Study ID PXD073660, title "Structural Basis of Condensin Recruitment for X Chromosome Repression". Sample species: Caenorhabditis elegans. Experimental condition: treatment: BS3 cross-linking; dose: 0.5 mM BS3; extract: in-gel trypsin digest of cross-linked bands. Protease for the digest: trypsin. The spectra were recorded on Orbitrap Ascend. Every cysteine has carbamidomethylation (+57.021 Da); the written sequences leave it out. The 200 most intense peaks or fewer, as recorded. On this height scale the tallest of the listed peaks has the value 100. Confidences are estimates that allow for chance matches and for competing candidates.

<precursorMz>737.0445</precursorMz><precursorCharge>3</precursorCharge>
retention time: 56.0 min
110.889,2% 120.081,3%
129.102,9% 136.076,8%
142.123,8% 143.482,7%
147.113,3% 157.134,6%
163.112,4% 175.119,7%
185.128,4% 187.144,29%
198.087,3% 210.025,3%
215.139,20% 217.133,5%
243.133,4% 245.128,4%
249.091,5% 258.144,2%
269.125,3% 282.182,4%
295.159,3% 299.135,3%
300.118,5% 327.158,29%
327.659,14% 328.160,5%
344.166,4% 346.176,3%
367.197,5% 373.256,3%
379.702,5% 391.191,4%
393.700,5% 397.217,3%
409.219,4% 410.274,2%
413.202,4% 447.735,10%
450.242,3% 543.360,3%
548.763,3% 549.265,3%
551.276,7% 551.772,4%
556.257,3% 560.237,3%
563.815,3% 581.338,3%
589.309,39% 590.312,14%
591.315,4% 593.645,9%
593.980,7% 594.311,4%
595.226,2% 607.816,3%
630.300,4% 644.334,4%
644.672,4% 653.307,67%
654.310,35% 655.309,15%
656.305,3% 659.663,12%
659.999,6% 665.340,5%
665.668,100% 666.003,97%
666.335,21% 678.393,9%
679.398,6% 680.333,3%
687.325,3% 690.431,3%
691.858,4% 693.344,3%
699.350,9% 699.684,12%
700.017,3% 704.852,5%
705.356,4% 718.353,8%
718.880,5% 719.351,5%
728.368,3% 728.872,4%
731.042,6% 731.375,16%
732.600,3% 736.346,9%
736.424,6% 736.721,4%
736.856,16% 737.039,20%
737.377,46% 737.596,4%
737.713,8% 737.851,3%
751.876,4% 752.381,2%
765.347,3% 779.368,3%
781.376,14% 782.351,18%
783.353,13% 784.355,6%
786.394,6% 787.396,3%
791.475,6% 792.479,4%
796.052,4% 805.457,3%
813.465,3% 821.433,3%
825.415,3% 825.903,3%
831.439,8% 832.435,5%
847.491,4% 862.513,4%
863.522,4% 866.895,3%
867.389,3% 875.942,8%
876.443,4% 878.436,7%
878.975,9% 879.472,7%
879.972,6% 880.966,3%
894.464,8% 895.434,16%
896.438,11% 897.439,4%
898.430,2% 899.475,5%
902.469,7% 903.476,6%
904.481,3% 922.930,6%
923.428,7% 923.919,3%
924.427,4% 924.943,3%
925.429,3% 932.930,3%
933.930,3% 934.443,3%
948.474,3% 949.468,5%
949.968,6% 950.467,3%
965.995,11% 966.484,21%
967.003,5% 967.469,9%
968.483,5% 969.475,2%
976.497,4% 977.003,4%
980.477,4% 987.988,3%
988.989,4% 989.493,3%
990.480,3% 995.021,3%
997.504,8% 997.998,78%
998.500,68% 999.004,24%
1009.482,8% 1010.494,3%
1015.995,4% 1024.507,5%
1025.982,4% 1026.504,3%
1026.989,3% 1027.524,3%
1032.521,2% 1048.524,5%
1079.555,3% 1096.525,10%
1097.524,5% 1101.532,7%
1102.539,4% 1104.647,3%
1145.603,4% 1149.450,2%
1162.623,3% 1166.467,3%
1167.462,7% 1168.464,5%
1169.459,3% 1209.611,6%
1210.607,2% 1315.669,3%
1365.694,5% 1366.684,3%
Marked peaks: [(147.113, "y1 +K"), (551.276, "y4 +M[Oxidation]KE"), (680.333, "y5 +E"), (781.376, "y6 +T"), (391.191, "y6++"), (894.464, "y7 +I"), (447.735, "y7++"), (1009.482, "y8 +N[Deamidated]"), (1096.525, "y9 +S"), (548.763, "y9++"), (1209.611, "y10 +I"), (1365.694, "y12 +GV"), (751.876, "y13++ +H"), (825.415, "y14++ +F"), (875.942, "y15++ +T"), (949.468, "y16++ +F"), (997.998, "y17++ +P"), (665.668, "y17+++"), (1048.524, "y18++ +T"), (699.350, "y18+++"), (215.139, "b2 +IT"), (1315.669, "b12"), (129.102, "y1-H2O"), (258.144, "y2-H2O"), (1032.521, "y9-CH4SO"), (1145.603, "y10-CH4SO"), (965.995, "y17-CH4SO++"), (988.989, "y17-H2O++"), (187.144, "a2"), (731.042, "prec-H2O+++"), (731.375, "prec-NH3+++"), (346.176, "internal TPF"), (630.300, "internal PFTFH"), (687.325, "internal PFTFHG"), (120.081, "immonium F"), (549.265, "y9++ 13C"), (666.003, "y17+++ 13C"), (666.335, "y17+++ 13C2"), (699.684, "y18+++ 13C"), (700.017, "y18+++ 13C2"), (752.381, "y13++ 13C"), (876.443, "y15++ 13C"), (949.968, "y16++ 13C"), (950.467, "y16++ 13C2"), (989.493, "y17-H2O++ 13C"), (998.500, "y17++ 13C"), (999.004, "y17++ 13C2"), (1010.494, "y8 13C"), (1097.524, "y9 13C"), (1210.607, "y10 13C")]
Candidate sequences:
1) ITPFTFHGVISN[Deamidated]ITEM[Oxidation]KEK (confidence 99%)
PTMs: deamidation on N12 and oxidation on M16; Molecular formula: C100H157N23O31S; Calculated mass: 2208.1137 Da; Cleavages seen: 15 of 18; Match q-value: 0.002; Order taken from the database: G8-V9, M16-E18